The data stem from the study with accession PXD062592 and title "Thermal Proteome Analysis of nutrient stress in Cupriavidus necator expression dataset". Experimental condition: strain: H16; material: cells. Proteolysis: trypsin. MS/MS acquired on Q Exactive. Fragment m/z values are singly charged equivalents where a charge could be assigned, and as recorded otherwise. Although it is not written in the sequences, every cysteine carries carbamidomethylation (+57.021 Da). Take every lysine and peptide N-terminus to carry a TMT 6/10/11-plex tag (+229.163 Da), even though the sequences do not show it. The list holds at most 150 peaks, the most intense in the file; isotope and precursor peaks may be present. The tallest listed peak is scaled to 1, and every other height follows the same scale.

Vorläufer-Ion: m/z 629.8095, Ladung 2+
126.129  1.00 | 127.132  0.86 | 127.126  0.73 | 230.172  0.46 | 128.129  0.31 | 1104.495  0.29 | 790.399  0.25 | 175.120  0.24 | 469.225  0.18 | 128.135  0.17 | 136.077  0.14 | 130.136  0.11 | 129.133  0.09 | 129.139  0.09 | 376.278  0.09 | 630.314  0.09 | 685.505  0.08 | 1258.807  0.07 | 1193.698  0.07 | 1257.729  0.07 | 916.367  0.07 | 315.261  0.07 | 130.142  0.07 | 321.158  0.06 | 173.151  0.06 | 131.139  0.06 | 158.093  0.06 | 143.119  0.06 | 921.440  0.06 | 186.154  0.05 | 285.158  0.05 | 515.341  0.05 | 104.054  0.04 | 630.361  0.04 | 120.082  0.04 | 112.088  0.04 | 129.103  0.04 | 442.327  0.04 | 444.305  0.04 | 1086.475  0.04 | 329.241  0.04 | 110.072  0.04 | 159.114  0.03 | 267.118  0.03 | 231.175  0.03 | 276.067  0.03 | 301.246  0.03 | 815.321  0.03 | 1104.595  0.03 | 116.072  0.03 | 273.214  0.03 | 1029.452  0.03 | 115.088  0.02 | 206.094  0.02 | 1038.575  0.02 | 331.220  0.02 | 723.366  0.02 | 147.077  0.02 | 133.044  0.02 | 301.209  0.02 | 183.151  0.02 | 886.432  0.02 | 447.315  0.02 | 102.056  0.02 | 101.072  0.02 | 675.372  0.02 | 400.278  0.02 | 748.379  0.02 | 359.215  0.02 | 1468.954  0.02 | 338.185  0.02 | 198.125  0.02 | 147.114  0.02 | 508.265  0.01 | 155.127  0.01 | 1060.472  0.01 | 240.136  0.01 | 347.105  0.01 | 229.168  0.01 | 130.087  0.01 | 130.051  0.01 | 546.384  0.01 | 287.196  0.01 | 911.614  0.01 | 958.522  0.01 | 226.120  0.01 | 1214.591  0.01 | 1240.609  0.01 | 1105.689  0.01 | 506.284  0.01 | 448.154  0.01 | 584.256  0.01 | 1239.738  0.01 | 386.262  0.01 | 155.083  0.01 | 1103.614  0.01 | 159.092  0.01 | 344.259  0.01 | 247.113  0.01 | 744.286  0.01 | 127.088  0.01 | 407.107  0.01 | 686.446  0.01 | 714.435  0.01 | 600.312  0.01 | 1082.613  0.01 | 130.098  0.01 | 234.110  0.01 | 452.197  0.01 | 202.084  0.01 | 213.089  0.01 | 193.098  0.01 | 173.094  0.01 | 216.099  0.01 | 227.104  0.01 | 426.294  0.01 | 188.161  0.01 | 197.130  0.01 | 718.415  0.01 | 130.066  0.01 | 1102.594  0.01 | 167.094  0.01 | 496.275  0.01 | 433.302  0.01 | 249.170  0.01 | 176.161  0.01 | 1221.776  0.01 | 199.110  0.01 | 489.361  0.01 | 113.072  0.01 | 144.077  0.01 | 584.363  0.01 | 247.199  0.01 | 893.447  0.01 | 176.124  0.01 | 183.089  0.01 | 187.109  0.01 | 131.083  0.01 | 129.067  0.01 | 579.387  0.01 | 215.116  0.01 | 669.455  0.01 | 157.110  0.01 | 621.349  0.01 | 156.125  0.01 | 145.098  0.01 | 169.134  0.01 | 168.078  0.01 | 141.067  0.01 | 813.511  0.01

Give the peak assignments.
126.129 = tag reporter, 127.132 = tag reporter, 127.126 = tag reporter, 230.172 = cleaved tag, 128.129 = tag reporter, 790.399 = b5, 175.120 = y1, 469.225 = y3, 128.135 = tag reporter, 136.077 = imm. Y, 130.136 = tag reporter, 129.133 = tag reporter, 129.139 = tag reporter, 916.367 = y7, 315.261 = a1, 130.142 = tag reporter, 321.158 = y2-17, 131.139 = tag reporter, 158.093 = y1-17, 921.440 = b6, 515.341 = b3, 104.054 = imm. M, 112.088 = imm. R-17, 444.305 = b2, 231.175 = cleaved tag M+1, 815.321 = y6, 133.044 = imm. C(cam), 675.372 = b4, 338.185 = y2, 347.105 = int ACD, 448.154 = int TACD, 584.256 = y4, 744.286 = y5, 407.107 = int CDM, 452.197 = y3-17, 426.294 = b2-18, 893.447 = a6, 176.124 = y1 M+1, 157.110 = y1-18

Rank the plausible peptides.
LTACDMYR (prob. 0.99)

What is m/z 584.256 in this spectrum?
The peak at m/z 584.256 comes from y4, that is, the last 4 residues (DMYR), charge 1+.

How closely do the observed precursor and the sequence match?
Theoretical m/z 629.8097; mass error -0.3 ppm.

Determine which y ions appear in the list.
y1, y2, y3, y4, y5, y6 and y7.